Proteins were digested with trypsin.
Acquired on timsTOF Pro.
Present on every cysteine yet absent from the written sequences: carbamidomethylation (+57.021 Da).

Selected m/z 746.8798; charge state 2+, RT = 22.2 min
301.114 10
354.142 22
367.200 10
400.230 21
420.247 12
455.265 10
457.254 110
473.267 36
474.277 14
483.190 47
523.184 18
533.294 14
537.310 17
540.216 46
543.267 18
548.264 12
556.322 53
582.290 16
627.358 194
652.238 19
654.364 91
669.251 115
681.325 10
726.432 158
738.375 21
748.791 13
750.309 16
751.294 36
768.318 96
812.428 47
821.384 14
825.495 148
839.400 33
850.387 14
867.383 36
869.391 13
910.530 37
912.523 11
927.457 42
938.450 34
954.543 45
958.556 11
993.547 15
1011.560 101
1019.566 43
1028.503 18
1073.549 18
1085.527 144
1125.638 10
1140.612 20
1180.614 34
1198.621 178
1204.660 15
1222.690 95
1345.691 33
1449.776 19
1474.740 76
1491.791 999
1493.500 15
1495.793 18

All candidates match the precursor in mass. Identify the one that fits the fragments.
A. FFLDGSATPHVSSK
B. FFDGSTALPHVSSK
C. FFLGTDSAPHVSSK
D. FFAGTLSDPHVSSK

Best fit: C

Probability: 0.99
Identified fragments: 420.247: y4+; 543.267: y11++; 654.364: y6+; 681.325: b6+; 738.375: precursor-NH3++; 812.428: y8+; 821.384: b8-H2O+; 839.400: b8+; 927.457: y9+; 1028.503: y10+; 1085.527: y11+; 1180.614: y12-H2O+; 1198.621: y12+; 1345.691: y13+